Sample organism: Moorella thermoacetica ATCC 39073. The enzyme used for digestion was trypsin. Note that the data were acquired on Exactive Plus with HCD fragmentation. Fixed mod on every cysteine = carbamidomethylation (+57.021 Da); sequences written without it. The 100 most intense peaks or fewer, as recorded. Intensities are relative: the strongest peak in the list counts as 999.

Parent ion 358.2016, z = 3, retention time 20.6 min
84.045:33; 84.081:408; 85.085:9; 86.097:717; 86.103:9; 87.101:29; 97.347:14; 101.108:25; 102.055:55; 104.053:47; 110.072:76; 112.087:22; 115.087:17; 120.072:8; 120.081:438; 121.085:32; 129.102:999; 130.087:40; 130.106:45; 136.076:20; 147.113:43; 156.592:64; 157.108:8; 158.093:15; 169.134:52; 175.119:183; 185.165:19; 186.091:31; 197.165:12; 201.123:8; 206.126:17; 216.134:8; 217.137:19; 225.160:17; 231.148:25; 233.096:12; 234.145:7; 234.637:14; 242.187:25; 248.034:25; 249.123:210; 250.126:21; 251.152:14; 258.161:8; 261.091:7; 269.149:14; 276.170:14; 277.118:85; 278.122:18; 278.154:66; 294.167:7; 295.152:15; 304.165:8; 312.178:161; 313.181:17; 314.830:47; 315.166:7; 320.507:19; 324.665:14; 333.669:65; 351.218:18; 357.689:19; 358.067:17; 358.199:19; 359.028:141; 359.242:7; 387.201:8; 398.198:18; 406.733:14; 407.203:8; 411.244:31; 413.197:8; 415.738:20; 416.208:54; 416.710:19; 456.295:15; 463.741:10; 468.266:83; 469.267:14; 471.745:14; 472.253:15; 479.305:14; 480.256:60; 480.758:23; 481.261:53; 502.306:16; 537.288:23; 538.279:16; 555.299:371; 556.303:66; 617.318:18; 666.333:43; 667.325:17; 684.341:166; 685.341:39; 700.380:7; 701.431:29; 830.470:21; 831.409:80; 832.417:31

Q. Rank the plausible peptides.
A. LKFESGVHR
P(correct): 0.99
Lower-ranked matches: none in contention

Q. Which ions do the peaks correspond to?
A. y1 = 175.119, y2 = 312.178, y2(2+) = 156.592, y3 = 411.244, y3(2+) = 206.126, y4 = 468.266, y4(2+) = 234.637, y5 = 555.299, y5(2+) = 278.154, y6 = 684.341, y7 = 831.409, y7(2+) = 416.208, y8(2+) = 480.256, y8(3+) = 320.507, b2 = 242.187, y1-H2O = 157.108, y1-NH3 = 158.093, y2-H2O = 294.167, y2-NH3 = 295.152, y5-H2O = 537.288, y5-H2O(2+) = 269.149, y6-H2O = 666.333, y6-H2O(2+) = 333.669, y7-H2O(2+) = 407.203, y8-NH3(2+) = 471.745, b2-NH3 = 225.160, parent(3+) = 358.199, internal FE-CO = 249.123, internal KF = 276.170, internal FE = 277.118, immonium E-H2O = 84.045, immonium K-NH3 = 84.081, immonium L/I = 86.097, immonium K = 101.108, immonium E = 102.055, immonium H = 110.072, immonium R-NH3 = 112.087, immonium F = 120.081, immonium K-NH3 iso1 = 85.085, immonium L/I iso1 = 87.101, immonium F iso1 = 121.085, internal FE-CO iso1 = 250.126, internal FE iso1 = 278.122, y2 iso1 = 313.181, y7(2+) iso1 = 416.710, y4 iso1 = 469.267, y8(2+) iso1 = 480.758, y5 iso1 = 556.303, y6 iso1 = 685.341, y7 iso1 = 832.417